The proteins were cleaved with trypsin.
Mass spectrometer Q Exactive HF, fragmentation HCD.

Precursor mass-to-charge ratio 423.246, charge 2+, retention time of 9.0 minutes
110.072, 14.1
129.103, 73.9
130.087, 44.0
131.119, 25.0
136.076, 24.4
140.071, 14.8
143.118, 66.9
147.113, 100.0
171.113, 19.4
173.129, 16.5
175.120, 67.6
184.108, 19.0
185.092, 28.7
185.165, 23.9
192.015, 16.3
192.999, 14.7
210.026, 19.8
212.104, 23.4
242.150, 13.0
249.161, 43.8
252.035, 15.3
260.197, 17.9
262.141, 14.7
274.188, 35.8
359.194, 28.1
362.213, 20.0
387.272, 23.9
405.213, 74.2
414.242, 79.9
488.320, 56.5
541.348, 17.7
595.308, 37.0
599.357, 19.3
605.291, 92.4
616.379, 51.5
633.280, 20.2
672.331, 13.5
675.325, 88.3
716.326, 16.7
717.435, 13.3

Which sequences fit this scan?
QTQTIVR - 99%

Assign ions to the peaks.
175.120 (y1) | 274.188 (y2) | 387.272 (y3) | 488.320 (y4) | 616.379 (y5) | 599.357 (y5-NH3) | 212.104 (b2-H2O) | 414.242 (p-H2O²⁺)

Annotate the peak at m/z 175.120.
The peak at m/z 175.120 belongs to y1, i.e. the last residue (R), charge 1+.

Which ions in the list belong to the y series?
y1, y2, y3, y4 and y5.

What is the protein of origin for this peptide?
Synaptogyrin (syngr2a, A1L1F7), residues 23 to 29.

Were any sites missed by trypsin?
Missed sites: 0.